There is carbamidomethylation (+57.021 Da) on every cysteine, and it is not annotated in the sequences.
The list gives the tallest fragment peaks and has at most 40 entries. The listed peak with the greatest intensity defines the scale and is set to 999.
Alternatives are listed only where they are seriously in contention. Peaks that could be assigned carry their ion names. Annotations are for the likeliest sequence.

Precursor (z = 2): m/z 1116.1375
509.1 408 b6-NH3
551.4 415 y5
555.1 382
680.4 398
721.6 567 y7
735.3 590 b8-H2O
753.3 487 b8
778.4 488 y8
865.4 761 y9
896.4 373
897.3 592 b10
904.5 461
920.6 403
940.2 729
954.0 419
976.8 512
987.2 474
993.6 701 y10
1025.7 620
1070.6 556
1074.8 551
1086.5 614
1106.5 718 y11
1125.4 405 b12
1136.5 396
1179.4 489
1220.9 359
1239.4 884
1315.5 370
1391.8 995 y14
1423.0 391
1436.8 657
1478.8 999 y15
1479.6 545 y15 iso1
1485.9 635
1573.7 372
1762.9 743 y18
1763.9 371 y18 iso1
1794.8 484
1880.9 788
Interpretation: AVGIQGNLSGDLLQSGGLLVVSK[Label:13C(6)] (90%)
Monoisotopic mass: 2230.2628 Da
Precursor error: -1.1 ppm
Backbone bonds with an ion: 10 of 22
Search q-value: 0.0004
Protein's organism: Mus musculus
Order not shown by the fragments: A1-Q5, G6-L8, D11-L12, G17-L18, L19-K23

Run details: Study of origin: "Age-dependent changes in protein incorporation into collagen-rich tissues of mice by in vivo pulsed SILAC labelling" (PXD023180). The specimen is from Mus musculus. Sample details: treatment: pulsed SILAC heavy lysine diet. The enzyme used for digestion was trypsin. Fragmentation used: CID. Fragment masses are of low resolution, good to about 0.5 m/z.